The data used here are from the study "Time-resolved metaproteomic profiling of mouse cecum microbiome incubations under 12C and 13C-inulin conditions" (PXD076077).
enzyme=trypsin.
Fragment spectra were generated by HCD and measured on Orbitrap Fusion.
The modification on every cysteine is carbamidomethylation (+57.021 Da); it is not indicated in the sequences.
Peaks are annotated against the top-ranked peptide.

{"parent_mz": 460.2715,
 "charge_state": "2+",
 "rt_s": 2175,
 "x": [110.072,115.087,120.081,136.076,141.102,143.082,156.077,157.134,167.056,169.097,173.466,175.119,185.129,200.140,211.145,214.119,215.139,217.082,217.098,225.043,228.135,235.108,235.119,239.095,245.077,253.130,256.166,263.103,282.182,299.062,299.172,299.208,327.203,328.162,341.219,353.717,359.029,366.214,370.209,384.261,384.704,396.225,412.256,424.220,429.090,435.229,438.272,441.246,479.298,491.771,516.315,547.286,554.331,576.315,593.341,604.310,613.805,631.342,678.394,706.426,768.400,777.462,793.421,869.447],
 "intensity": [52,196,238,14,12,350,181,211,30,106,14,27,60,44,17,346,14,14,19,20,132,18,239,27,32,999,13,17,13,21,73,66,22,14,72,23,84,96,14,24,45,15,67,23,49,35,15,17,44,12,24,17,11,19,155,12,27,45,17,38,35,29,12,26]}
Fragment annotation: 156.08 [y1+ +H] | 253.13 [y2+ +P] | 366.21 [y3+ +I] | 479.30 [y4+ +I] | 593.34 [y5+ +N] | 706.43 [y6+ +I] | 353.72 [y6++] | 777.46 [y7+ +A] | 143.08 [b2+ +AA] | 214.12 [b3+ +A] | 327.20 [b4+ +I] | 441.25 [b5+ +N] | 554.33 [b6+ +I] | 235.12 [y2-H2O+] | 576.32 [y5-NH3+] | 424.22 [b5-NH3+] | 115.09 [a2+] | 299.21 [a4+] | 157.13 [AI-CO internal] | 185.13 [AI internal] | 200.14 [IN-CO internal] | 211.15 [IP internal] | 228.14 [IN internal] | 256.17 [AAI internal] | 299.17 [AIN internal] | 341.22 [INI internal] | 370.21 [AAIN internal] | 412.26 [AINI internal] | 438.27 [NIIP internal] | 110.07 [imm. H]
Likeliest peptide: AAAINIIPH
Match probability: 0.99
Other candidates: none
Modifications: none
Elemental formula: C42H70N12O11
Share of listed intensity explained: 76%
Backbone bonds with an ion: 7 of 8
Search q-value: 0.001
Order not fixed by the main ion series: none